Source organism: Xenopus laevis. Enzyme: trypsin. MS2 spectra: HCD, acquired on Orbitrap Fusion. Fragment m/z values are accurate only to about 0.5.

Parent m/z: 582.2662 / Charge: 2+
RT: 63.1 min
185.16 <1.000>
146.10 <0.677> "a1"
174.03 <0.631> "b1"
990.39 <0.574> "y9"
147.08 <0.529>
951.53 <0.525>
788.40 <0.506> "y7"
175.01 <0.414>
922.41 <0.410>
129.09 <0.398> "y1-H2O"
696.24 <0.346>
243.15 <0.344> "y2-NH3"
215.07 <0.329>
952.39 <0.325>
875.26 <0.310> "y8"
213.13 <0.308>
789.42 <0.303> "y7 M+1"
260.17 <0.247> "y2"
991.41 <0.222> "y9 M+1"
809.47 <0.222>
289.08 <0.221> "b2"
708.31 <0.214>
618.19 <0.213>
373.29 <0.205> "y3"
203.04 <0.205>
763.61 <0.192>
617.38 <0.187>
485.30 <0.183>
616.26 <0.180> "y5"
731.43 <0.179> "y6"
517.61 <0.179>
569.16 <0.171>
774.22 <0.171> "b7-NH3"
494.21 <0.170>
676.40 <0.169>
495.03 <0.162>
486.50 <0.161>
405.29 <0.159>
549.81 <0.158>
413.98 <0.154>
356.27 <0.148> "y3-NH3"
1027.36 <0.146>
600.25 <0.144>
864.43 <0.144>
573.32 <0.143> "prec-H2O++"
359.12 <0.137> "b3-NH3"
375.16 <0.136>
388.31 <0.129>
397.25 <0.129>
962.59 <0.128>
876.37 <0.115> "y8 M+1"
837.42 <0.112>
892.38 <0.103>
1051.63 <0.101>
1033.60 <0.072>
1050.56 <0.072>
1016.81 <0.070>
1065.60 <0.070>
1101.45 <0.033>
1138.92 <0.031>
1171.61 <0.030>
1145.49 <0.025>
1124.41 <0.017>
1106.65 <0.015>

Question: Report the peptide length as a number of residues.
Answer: Length: 10 residues.

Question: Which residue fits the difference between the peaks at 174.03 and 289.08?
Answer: The gap is 115.05, which matches aspartate (D), residue mass 115.03.

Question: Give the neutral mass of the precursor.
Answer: 1162.518 Da = 2 × (m/z − 1.00728).

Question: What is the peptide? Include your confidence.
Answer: [Acetyl]-MDSGDQDLLK (prob. 0.99)

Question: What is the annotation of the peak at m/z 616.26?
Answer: The identity of the m/z 616.26 peak is y5: the last 5 residues (QDLLK), charge 1+.